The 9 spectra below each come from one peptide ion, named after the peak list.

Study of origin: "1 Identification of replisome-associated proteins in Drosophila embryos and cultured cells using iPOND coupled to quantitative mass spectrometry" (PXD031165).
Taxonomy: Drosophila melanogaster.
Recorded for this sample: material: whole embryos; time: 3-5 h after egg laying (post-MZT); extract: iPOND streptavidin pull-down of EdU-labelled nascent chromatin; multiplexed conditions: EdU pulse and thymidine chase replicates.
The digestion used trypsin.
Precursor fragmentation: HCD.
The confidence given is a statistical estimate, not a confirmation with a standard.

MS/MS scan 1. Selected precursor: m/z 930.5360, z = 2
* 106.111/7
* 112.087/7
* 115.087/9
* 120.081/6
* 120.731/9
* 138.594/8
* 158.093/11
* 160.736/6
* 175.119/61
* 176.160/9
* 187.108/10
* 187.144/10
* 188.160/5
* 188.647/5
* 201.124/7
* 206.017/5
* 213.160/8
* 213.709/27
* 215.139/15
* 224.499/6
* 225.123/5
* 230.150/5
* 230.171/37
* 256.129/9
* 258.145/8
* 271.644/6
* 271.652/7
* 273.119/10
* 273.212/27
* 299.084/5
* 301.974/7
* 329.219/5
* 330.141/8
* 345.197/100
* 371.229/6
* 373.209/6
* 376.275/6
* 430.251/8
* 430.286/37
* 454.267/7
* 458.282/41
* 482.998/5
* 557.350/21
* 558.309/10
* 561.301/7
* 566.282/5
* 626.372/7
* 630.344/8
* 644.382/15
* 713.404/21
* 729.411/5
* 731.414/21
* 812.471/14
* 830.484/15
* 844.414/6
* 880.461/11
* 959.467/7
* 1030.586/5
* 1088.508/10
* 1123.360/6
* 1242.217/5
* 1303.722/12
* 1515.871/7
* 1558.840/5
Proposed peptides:
1. [TMT6plex]-DLVSSVVSGLLTIGDR - 99%
Calculated monoisotopic mass: 1859.0567 Da
Error: +0.4 ppm
Annotation:
* 106.111/7 = unknown
* 112.087/7 = Imm-R-NH3
* 115.087/9 = unknown
* 120.081/6 = unknown
* 120.731/9 = unknown
* 138.594/8 = unknown
* 158.093/11 = y1-NH3+
* 160.736/6 = unknown
* 175.119/61 = y1+
* 176.160/9 = unknown
* 187.108/10 = int VS
* 187.144/10 = int LT-CO
* 188.160/5 = unknown
* 188.647/5 = unknown
* 201.124/7 = unknown
* 206.017/5 = unknown
* 213.160/8 = int LV
* 213.709/27 = unknown
* 215.139/15 = int LT
* 224.499/6 = unknown
* 225.123/5 = unknown
* 230.150/5 = unknown
* 230.171/37 = whole tag
* 256.129/9 = unknown
* 258.145/8 = int SGL
* 271.644/6 = unknown
* 271.652/7 = unknown
* 273.119/10 = y2-NH3+
* 273.212/27 = unknown
* 299.084/5 = unknown
* 301.974/7 = unknown
* 329.219/5 = unknown
* 330.141/8 = y3-NH3+
* 345.197/100 = b1+
* 371.229/6 = int SGLL
* 373.209/6 = int VSSV
* 376.275/6 = unknown
* 430.251/8 = unknown
* 430.286/37 = a2+
* 454.267/7 = unknown
* 458.282/41 = b2+
* 482.998/5 = unknown
* 557.350/21 = b3+
* 558.309/10 = unknown
* 561.301/7 = y5+
* 566.282/5 = unknown
* 626.372/7 = b4-H2O+
* 630.344/8 = unknown
* 644.382/15 = b4+
* 713.404/21 = b5-H2O+
* 729.411/5 = unknown
* 731.414/21 = b5+
* 812.471/14 = b6-H2O+
* 830.484/15 = b6+
* 844.414/6 = unknown
* 880.461/11 = unknown
* 959.467/7 = unknown
* 1030.586/5 = y10+
* 1088.508/10 = unknown
* 1123.360/6 = unknown
* 1242.217/5 = unknown
* 1303.722/12 = y13+
* 1515.871/7 = y15+
* 1558.840/5 = unknown

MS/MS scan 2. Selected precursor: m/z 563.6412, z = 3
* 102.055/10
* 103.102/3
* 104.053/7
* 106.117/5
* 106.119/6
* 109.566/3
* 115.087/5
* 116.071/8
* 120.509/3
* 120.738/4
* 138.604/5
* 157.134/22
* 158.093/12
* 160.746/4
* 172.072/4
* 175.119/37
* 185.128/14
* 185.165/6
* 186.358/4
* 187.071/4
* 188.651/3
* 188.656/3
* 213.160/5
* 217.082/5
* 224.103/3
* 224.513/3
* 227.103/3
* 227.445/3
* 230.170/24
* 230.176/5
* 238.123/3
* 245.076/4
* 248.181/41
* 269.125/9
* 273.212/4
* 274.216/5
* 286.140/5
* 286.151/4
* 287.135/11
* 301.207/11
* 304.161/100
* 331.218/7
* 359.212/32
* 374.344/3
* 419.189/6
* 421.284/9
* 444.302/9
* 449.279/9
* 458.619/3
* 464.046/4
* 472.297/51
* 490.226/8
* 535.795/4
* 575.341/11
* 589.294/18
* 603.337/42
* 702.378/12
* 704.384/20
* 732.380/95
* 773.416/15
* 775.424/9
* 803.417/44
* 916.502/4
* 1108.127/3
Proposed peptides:
1. [TMT6plex]-ELMEAIAIVADER - 99%
Calculated monoisotopic mass: 1687.9018 Da
Error: +0.0 ppm
Annotation:
* 102.055/10 = Imm-E
* 103.102/3 = unknown
* 104.053/7 = Imm-M
* 106.117/5 = unknown
* 106.119/6 = unknown
* 109.566/3 = unknown
* 115.087/5 = unknown
* 116.071/8 = unknown
* 120.509/3 = unknown
* 120.738/4 = unknown
* 138.604/5 = unknown
* 157.134/22 = int AI-CO
* 158.093/12 = y1-NH3+
* 160.746/4 = unknown
* 172.072/4 = unknown
* 175.119/37 = y1+
* 185.128/14 = int AI
* 185.165/6 = int IV-CO
* 186.358/4 = unknown
* 187.071/4 = int AD
* 188.651/3 = unknown
* 188.656/3 = unknown
* 213.160/5 = int IV
* 217.082/5 = int DE-CO
* 224.103/3 = unknown
* 224.513/3 = unknown
* 227.103/3 = unknown
* 227.445/3 = unknown
* 230.170/24 = whole tag
* 230.176/5 = unknown
* 238.123/3 = unknown
* 245.076/4 = int DE
* 248.181/41 = unknown
* 269.125/9 = unknown
* 273.212/4 = unknown
* 274.216/5 = unknown
* 286.140/5 = int VAD
* 286.151/4 = y2-H2O+
* 287.135/11 = y2-NH3+
* 301.207/11 = unknown
* 304.161/100 = y2+
* 331.218/7 = a1+
* 359.212/32 = b1+
* 374.344/3 = unknown
* 419.189/6 = y3+
* 421.284/9 = unknown
* 444.302/9 = a2+
* 449.279/9 = unknown
* 458.619/3 = unknown
* 464.046/4 = unknown
* 472.297/51 = b2+
* 490.226/8 = y4+
* 535.795/4 = unknown
* 575.341/11 = a3+
* 589.294/18 = y5+
* 603.337/42 = b3+
* 702.378/12 = y6+
* 704.384/20 = a4+
* 732.380/95 = b4+
* 773.416/15 = y7+
* 775.424/9 = a5+
* 803.417/44 = b5+
* 916.502/4 = b6+
* 1108.127/3 = unknown

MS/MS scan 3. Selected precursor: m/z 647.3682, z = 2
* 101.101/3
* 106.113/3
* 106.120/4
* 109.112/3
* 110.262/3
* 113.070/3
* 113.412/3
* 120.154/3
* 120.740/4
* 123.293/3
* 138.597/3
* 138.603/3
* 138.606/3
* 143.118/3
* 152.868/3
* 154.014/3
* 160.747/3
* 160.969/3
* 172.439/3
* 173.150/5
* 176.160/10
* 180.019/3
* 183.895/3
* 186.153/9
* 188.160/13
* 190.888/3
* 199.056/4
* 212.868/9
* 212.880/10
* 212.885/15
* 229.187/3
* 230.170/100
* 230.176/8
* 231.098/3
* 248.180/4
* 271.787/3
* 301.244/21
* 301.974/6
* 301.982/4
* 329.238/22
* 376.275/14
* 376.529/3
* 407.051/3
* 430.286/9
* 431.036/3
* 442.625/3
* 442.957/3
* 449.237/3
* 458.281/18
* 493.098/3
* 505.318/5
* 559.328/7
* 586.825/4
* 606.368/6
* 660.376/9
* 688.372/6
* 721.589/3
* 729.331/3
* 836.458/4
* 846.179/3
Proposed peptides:
1. [TMT6plex]-VETETEK[TMT6plex] - 99%
Calculated monoisotopic mass: 1292.7229 Da
Error: -0.8 ppm
Annotation:
* 101.101/3 = unknown
* 106.113/3 = unknown
* 106.120/4 = unknown
* 109.112/3 = unknown
* 110.262/3 = unknown
* 113.070/3 = unknown
* 113.412/3 = unknown
* 120.154/3 = unknown
* 120.740/4 = unknown
* 123.293/3 = unknown
* 138.597/3 = unknown
* 138.603/3 = unknown
* 138.606/3 = unknown
* 143.118/3 = unknown
* 152.868/3 = unknown
* 154.014/3 = unknown
* 160.747/3 = unknown
* 160.969/3 = unknown
* 172.439/3 = unknown
* 173.150/5 = unknown
* 176.160/10 = unknown
* 180.019/3 = unknown
* 183.895/3 = unknown
* 186.153/9 = unknown
* 188.160/13 = unknown
* 190.888/3 = unknown
* 199.056/4 = unknown
* 212.868/9 = unknown
* 212.880/10 = unknown
* 212.885/15 = unknown
* 229.187/3 = unknown
* 230.170/100 = whole tag
* 230.176/8 = unknown
* 231.098/3 = unknown
* 248.180/4 = unknown
* 271.787/3 = unknown
* 301.244/21 = a1+
* 301.974/6 = unknown
* 301.982/4 = unknown
* 329.238/22 = b1+
* 376.275/14 = y1+
* 376.529/3 = unknown
* 407.051/3 = unknown
* 430.286/9 = a2+
* 431.036/3 = unknown
* 442.625/3 = unknown
* 442.957/3 = unknown
* 449.237/3 = unknown
* 458.281/18 = b2+
* 493.098/3 = unknown
* 505.318/5 = y2+
* 559.328/7 = b3+
* 586.825/4 = unknown
* 606.368/6 = y3+
* 660.376/9 = a4+
* 688.372/6 = b4+
* 721.589/3 = unknown
* 729.331/3 = unknown
* 836.458/4 = y5+
* 846.179/3 = unknown

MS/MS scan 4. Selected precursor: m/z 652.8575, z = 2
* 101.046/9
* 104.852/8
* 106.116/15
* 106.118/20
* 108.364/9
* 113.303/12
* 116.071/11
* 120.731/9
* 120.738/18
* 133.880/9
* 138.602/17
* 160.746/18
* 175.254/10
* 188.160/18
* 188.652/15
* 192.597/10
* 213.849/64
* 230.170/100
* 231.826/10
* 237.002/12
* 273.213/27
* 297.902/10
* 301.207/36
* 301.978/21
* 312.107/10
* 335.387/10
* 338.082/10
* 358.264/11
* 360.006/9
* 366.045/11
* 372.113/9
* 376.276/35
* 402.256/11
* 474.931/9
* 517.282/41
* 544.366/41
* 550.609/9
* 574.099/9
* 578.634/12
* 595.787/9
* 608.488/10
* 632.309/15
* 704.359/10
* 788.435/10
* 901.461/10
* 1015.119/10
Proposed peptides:
1. [TMT6plex]-ATDDEPAK[TMT6plex] - 99%
Calculated monoisotopic mass: 1303.7025 Da
Error: -1.6 ppm
Annotation:
* 101.046/9 = unknown
* 104.852/8 = unknown
* 106.116/15 = unknown
* 106.118/20 = unknown
* 108.364/9 = unknown
* 113.303/12 = unknown
* 116.071/11 = unknown
* 120.731/9 = unknown
* 120.738/18 = unknown
* 133.880/9 = unknown
* 138.602/17 = unknown
* 160.746/18 = unknown
* 175.254/10 = unknown
* 188.160/18 = unknown
* 188.652/15 = unknown
* 192.597/10 = unknown
* 213.849/64 = unknown
* 230.170/100 = whole tag
* 231.826/10 = unknown
* 237.002/12 = unknown
* 273.213/27 = a1+
* 297.902/10 = unknown
* 301.207/36 = b1+
* 301.978/21 = unknown
* 312.107/10 = unknown
* 335.387/10 = unknown
* 338.082/10 = unknown
* 358.264/11 = y1-H2O+
* 360.006/9 = unknown
* 366.045/11 = unknown
* 372.113/9 = unknown
* 376.276/35 = y1+
* 402.256/11 = b2+
* 474.931/9 = unknown
* 517.282/41 = b3+
* 544.366/41 = y3+
* 550.609/9 = unknown
* 574.099/9 = unknown
* 578.634/12 = unknown
* 595.787/9 = unknown
* 608.488/10 = unknown
* 632.309/15 = b4+
* 704.359/10 = unknown
* 788.435/10 = y5+
* 901.461/10 = unknown
* 1015.119/10 = unknown

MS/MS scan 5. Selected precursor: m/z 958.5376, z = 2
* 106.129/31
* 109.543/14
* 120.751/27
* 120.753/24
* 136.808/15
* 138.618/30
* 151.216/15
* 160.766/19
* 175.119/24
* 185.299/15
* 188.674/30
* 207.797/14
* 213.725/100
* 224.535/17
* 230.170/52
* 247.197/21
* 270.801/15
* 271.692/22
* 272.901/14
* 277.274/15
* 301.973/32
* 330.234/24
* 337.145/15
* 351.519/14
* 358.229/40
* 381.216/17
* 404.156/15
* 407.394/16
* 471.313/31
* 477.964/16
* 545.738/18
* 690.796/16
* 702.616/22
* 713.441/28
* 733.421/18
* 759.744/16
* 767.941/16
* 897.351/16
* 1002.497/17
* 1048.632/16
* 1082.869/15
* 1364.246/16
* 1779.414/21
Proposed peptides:
1. [TMT6plex]-QLLEQLNDTLSSVAR - 90%
Calculated monoisotopic mass: 1915.0577 Da
Error: +1.5 ppm
Annotation:
* 106.129/31 = unknown
* 109.543/14 = unknown
* 120.751/27 = unknown
* 120.753/24 = unknown
* 136.808/15 = unknown
* 138.618/30 = unknown
* 151.216/15 = unknown
* 160.766/19 = unknown
* 175.119/24 = y1+
* 185.299/15 = unknown
* 188.674/30 = unknown
* 207.797/14 = unknown
* 213.725/100 = unknown
* 224.535/17 = unknown
* 230.170/52 = whole tag
* 247.197/21 = unknown
* 270.801/15 = unknown
* 271.692/22 = unknown
* 272.901/14 = unknown
* 277.274/15 = unknown
* 301.973/32 = unknown
* 330.234/24 = a1+
* 337.145/15 = unknown
* 351.519/14 = unknown
* 358.229/40 = b1+
* 381.216/17 = unknown
* 404.156/15 = unknown
* 407.394/16 = unknown
* 471.313/31 = b2+
* 477.964/16 = unknown
* 545.738/18 = unknown
* 690.796/16 = unknown
* 702.616/22 = unknown
* 713.441/28 = b4+
* 733.421/18 = y7+
* 759.744/16 = unknown
* 767.941/16 = unknown
* 897.351/16 = unknown
* 1002.497/17 = unknown
* 1048.632/16 = unknown
* 1082.869/15 = unknown
* 1364.246/16 = unknown
* 1779.414/21 = unknown

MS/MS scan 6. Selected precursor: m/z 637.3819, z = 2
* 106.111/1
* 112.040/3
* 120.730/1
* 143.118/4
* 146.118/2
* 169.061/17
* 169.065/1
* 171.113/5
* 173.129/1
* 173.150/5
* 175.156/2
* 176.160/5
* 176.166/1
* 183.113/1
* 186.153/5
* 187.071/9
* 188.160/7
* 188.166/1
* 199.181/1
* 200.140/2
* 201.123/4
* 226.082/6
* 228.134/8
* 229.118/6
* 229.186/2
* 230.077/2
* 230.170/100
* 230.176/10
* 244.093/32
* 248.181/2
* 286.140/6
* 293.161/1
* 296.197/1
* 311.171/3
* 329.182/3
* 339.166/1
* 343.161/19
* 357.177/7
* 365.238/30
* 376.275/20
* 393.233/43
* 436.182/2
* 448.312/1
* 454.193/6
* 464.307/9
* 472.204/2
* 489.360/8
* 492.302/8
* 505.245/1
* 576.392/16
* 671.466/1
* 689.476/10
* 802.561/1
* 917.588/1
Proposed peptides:
1. [Acetyl]-SGGLDILSLK[TMT6plex] - 99%
Calculated monoisotopic mass: 1272.7492 Da
Error: +0.0 ppm
Annotation:
* 106.111/1 = unknown
* 112.040/3 = unknown
* 120.730/1 = unknown
* 143.118/4 = unknown
* 146.118/2 = unknown
* 169.061/17 = b2-H2O+
* 169.065/1 = unknown
* 171.113/5 = unknown
* 173.129/1 = unknown
* 173.150/5 = unknown
* 175.156/2 = unknown
* 176.160/5 = unknown
* 176.166/1 = unknown
* 183.113/1 = unknown
* 186.153/5 = unknown
* 187.071/9 = b2+
* 188.160/7 = unknown
* 188.166/1 = unknown
* 199.181/1 = unknown
* 200.140/2 = unknown
* 201.123/4 = unknown
* 226.082/6 = b3-H2O+
* 228.134/8 = int GGL
* 229.118/6 = unknown
* 229.186/2 = unknown
* 230.077/2 = unknown
* 230.170/100 = whole tag
* 230.176/10 = unknown
* 244.093/32 = b3+
* 248.181/2 = unknown
* 286.140/6 = int GLD
* 293.161/1 = unknown
* 296.197/1 = unknown
* 311.171/3 = unknown
* 329.182/3 = a4+
* 339.166/1 = b4-H2O+
* 343.161/19 = int GGLD
* 357.177/7 = b4+
* 365.238/30 = unknown
* 376.275/20 = y1+
* 393.233/43 = unknown
* 436.182/2 = unknown
* 448.312/1 = unknown
* 454.193/6 = b5-H2O+
* 464.307/9 = unknown
* 472.204/2 = b5+
* 489.360/8 = y2+
* 492.302/8 = unknown
* 505.245/1 = unknown
* 576.392/16 = y3+
* 671.466/1 = y4-H2O+
* 689.476/10 = y4+
* 802.561/1 = y5+
* 917.588/1 = y6+

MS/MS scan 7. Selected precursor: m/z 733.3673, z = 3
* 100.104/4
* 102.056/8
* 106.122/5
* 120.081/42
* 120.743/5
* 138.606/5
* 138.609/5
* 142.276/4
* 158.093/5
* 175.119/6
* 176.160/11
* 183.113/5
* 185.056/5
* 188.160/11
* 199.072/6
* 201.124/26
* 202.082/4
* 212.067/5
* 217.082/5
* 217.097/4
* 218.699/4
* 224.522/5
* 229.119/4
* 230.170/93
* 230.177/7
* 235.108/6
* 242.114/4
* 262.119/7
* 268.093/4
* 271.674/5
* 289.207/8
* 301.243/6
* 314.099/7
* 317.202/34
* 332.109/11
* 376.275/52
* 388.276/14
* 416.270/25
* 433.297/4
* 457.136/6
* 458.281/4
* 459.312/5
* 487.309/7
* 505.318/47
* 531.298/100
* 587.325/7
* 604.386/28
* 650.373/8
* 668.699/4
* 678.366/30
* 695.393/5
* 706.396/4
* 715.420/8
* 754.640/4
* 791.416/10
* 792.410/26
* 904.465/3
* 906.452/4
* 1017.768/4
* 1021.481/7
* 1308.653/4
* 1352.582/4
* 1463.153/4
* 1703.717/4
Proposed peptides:
1. [TMT6plex]-SVDFNNDTDDLEVEK[TMT6plex] - 99%
Calculated monoisotopic mass: 2197.0792 Da
Error: +0.4 ppm
Annotation:
* 100.104/4 = unknown
* 102.056/8 = Imm-E
* 106.122/5 = unknown
* 120.081/42 = Imm-F
* 120.743/5 = unknown
* 138.606/5 = unknown
* 138.609/5 = unknown
* 142.276/4 = unknown
* 158.093/5 = unknown
* 175.119/6 = unknown
* 176.160/11 = unknown
* 183.113/5 = unknown
* 185.056/5 = unknown
* 188.160/11 = unknown
* 199.072/6 = int DT-H2O
* 201.124/26 = int DL-CO
* 202.082/4 = unknown
* 212.067/5 = unknown
* 217.082/5 = int DT
* 217.097/4 = unknown
* 218.699/4 = unknown
* 224.522/5 = unknown
* 229.119/4 = int DL
* 230.170/93 = whole tag
* 230.177/7 = unknown
* 235.108/6 = unknown
* 242.114/4 = unknown
* 262.119/7 = int FN
* 268.093/4 = unknown
* 271.674/5 = unknown
* 289.207/8 = a1+
* 301.243/6 = unknown
* 314.099/7 = int DTD-H2O
* 317.202/34 = b1+
* 332.109/11 = int DTD
* 376.275/52 = y1+
* 388.276/14 = a2+
* 416.270/25 = b2+
* 433.297/4 = unknown
* 457.136/6 = unknown
* 458.281/4 = unknown
* 459.312/5 = unknown
* 487.309/7 = y2-H2O+
* 505.318/47 = y2+
* 531.298/100 = b3+
* 587.325/7 = unknown
* 604.386/28 = y3+
* 650.373/8 = a4+
* 668.699/4 = unknown
* 678.366/30 = b4+
* 695.393/5 = unknown
* 706.396/4 = unknown
* 715.420/8 = y4-H2O+
* 754.640/4 = unknown
* 791.416/10 = unknown
* 792.410/26 = b5+
* 904.465/3 = unknown
* 906.452/4 = b6+
* 1017.768/4 = unknown
* 1021.481/7 = b7+
* 1308.653/4 = unknown
* 1352.582/4 = b10+
* 1463.153/4 = unknown
* 1703.717/4 = unknown

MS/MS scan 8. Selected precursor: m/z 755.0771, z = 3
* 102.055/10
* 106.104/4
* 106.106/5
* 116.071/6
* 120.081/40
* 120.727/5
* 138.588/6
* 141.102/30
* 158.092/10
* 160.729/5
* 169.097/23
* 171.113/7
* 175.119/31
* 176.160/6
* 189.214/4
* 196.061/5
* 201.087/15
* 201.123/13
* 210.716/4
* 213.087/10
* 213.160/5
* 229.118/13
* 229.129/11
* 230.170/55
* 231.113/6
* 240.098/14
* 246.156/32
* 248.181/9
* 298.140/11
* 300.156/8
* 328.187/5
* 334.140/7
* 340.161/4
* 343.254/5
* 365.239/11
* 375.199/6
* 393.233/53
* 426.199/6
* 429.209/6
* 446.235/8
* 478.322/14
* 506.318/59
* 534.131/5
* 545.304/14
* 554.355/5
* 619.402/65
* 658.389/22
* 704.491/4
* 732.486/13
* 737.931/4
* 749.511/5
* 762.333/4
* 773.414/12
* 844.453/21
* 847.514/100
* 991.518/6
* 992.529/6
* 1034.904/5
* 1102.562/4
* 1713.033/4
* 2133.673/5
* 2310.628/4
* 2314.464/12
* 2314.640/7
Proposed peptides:
1. [TMT6plex]-YILLDPAEQFADIVAEAR - 99%
Calculated monoisotopic mass: 2262.2099 Da
Error: -0.2 ppm
Annotation:
* 102.055/10 = Imm-E
* 106.104/4 = unknown
* 106.106/5 = unknown
* 116.071/6 = unknown
* 120.081/40 = Imm-F
* 120.727/5 = unknown
* 138.588/6 = unknown
* 141.102/30 = int PA-CO
* 158.092/10 = y1-NH3+
* 160.729/5 = unknown
* 169.097/23 = int PA
* 171.113/7 = int VA
* 175.119/31 = y1+
* 176.160/6 = unknown
* 189.214/4 = unknown
* 196.061/5 = unknown
* 201.087/15 = int AE
* 201.123/13 = int LD-CO
* 210.716/4 = unknown
* 213.087/10 = int DP
* 213.160/5 = int IV
* 229.118/13 = int LD
* 229.129/11 = y2-NH3+
* 230.170/55 = whole tag
* 231.113/6 = unknown
* 240.098/14 = unknown
* 246.156/32 = y2+
* 248.181/9 = unknown
* 298.140/11 = int PAE
* 300.156/8 = int ADI
* 328.187/5 = int DIV
* 334.140/7 = int FAD
* 340.161/4 = unknown
* 343.254/5 = unknown
* 365.239/11 = a1+
* 375.199/6 = y3+
* 393.233/53 = b1+
* 426.199/6 = int PAEQ
* 429.209/6 = y4-NH3+
* 446.235/8 = y4+
* 478.322/14 = a2+
* 506.318/59 = b2+
* 534.131/5 = unknown
* 545.304/14 = y5+
* 554.355/5 = unknown
* 619.402/65 = b3+
* 658.389/22 = y6+
* 704.491/4 = a4+
* 732.486/13 = b4+
* 737.931/4 = unknown
* 749.511/5 = unknown
* 762.333/4 = unknown
* 773.414/12 = y7+
* 844.453/21 = y8+
* 847.514/100 = b5+
* 991.518/6 = y9+
* 992.529/6 = y9+ M+1
* 1034.904/5 = unknown
* 1102.562/4 = y10-NH3+
* 1713.033/4 = unknown
* 2133.673/5 = unknown
* 2310.628/4 = unknown
* 2314.464/12 = unknown
* 2314.640/7 = unknown

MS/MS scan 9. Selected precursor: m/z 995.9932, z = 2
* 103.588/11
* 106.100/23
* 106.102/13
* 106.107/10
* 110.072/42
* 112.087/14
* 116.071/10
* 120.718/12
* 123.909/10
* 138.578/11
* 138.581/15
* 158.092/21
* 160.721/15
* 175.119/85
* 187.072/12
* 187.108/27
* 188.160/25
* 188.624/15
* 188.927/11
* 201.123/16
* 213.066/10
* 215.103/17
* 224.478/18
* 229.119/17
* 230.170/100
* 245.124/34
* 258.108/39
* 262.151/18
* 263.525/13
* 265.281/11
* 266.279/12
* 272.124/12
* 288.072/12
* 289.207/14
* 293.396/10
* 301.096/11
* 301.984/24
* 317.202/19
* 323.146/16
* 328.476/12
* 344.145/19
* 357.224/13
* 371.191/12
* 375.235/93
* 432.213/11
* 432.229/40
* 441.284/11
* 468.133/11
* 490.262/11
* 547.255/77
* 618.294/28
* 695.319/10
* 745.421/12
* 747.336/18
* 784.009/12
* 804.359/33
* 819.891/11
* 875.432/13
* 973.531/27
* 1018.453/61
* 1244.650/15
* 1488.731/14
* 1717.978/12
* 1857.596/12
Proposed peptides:
1. [TMT6plex]-SDDAEGVDVELAADLSR - 99%
Calculated monoisotopic mass: 1989.9694 Da
Error: +1.2 ppm
Annotation:
* 103.588/11 = unknown
* 106.100/23 = unknown
* 106.102/13 = unknown
* 106.107/10 = unknown
* 110.072/42 = unknown
* 112.087/14 = Imm-R-NH3
* 116.071/10 = unknown
* 120.718/12 = unknown
* 123.909/10 = unknown
* 138.578/11 = unknown
* 138.581/15 = unknown
* 158.092/21 = y1-NH3+
* 160.721/15 = unknown
* 175.119/85 = y1+
* 187.072/12 = int DA
* 187.108/27 = int VD-CO
* 188.160/25 = unknown
* 188.624/15 = unknown
* 188.927/11 = unknown
* 201.123/16 = int LS
* 213.066/10 = unknown
* 215.103/17 = int VD
* 224.478/18 = unknown
* 229.119/17 = int VE
* 230.170/100 = whole tag
* 245.124/34 = y2-NH3+
* 258.108/39 = int AEG
* 262.151/18 = y2+
* 263.525/13 = unknown
* 265.281/11 = unknown
* 266.279/12 = unknown
* 272.124/12 = int GVD
* 288.072/12 = unknown
* 289.207/14 = a1+
* 293.396/10 = unknown
* 301.096/11 = unknown
* 301.984/24 = unknown
* 317.202/19 = b1+
* 323.146/16 = unknown
* 328.476/12 = unknown
* 344.145/19 = int DVE
* 357.224/13 = y3-H2O+
* 371.191/12 = int GVDV
* 375.235/93 = y3+
* 432.213/11 = unknown
* 432.229/40 = b2+
* 441.284/11 = unknown
* 468.133/11 = unknown
* 490.262/11 = y4+
* 547.255/77 = b3+
* 618.294/28 = b4+
* 695.319/10 = unknown
* 745.421/12 = y7+
* 747.336/18 = b5+
* 784.009/12 = unknown
* 804.359/33 = b6+
* 819.891/11 = unknown
* 875.432/13 = unknown
* 973.531/27 = y9+
* 1018.453/61 = b8+
* 1244.650/15 = y12+
* 1488.731/14 = unknown
* 1717.978/12 = unknown
* 1857.596/12 = unknown